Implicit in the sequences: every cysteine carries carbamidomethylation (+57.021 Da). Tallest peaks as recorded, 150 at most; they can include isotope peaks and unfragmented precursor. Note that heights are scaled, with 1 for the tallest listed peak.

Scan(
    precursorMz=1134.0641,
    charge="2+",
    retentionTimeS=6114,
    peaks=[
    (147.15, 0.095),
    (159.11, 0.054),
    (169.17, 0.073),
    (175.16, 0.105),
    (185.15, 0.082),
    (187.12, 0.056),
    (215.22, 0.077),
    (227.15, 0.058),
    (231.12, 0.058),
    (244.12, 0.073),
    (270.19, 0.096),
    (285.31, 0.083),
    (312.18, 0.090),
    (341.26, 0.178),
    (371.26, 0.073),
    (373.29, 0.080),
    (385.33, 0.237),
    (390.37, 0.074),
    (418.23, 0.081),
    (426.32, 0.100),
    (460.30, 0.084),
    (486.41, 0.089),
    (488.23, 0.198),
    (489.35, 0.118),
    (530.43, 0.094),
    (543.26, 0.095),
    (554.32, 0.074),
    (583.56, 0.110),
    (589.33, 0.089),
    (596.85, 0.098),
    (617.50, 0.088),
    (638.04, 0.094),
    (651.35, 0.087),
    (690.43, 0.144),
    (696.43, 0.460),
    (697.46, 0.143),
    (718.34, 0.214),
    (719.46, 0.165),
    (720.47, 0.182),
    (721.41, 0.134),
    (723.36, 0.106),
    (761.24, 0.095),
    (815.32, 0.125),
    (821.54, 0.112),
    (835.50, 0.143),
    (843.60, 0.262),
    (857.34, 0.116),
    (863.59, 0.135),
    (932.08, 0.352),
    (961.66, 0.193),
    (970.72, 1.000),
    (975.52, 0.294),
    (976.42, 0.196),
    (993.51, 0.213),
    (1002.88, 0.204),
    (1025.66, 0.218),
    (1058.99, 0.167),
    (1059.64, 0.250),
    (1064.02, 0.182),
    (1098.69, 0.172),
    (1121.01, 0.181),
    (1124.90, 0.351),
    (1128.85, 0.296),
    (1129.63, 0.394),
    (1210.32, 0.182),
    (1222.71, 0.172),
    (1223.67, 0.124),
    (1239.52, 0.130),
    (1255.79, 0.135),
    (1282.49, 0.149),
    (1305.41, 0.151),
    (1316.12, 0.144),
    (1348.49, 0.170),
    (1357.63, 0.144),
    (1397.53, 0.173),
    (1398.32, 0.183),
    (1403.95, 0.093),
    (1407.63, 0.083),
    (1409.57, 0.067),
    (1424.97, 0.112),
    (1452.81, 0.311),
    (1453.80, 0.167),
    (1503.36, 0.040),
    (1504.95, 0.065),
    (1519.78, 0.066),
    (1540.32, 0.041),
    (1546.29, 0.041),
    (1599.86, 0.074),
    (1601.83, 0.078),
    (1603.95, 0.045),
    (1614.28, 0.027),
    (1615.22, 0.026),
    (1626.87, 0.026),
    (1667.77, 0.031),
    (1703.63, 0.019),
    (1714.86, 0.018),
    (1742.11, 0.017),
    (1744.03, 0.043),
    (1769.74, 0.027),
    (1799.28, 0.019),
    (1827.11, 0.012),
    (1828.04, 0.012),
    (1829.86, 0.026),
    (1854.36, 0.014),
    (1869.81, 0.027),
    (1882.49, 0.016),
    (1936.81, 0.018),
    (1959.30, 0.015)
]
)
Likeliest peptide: VDIPENFTEYTDFPITPIR - 99%
Modifications: none; Calculated monoisotopic mass: 2266.1158 Da; Precursor mass error: -0.9 ppm; Explained intensity: 33%; Order taken from the database: V1-D2, P4-E5, T8-E9, T11-D12, P14-I15, P17-I18
Peak assignments:
970.72 y16^2
696.43 y6
1124.90 p-H2O^2
1452.81 y12
843.60 y7
1059.64 y9
385.33 y3
961.66 y16-H2O^2
1222.71 y10
1453.80 y12 isotope
697.46 y6 isotope
815.32 b7
1223.67 y10 isotope
175.16 y1
270.19 y2-H2O
530.43 y9^2
486.41 y4
651.35 b6-NH3
1407.63 b12-NH3
215.22 b2
1599.86 y13
554.32 b5
187.12 a2

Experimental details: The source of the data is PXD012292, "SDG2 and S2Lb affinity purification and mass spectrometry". The biological material was derived from Arabidopsis thaliana. Affinity purification-mass spectrometry was used to identify proteins interacting with the Arabidopsis histone H3K4 methyltransferase SDG2 and the COMPASS-like subunit S2Lb. Immunoprecipitates from myc-SDG2 and S2Lb-GFP expressing seedlings were compared with wild-type seedling controls across biological replicates. Conditions of this sample: material: seedlings; time: 10 days old. Protease used: trypsin. Run on Orbitrap Fusion. Fragment tolerance: 0.5 m/z.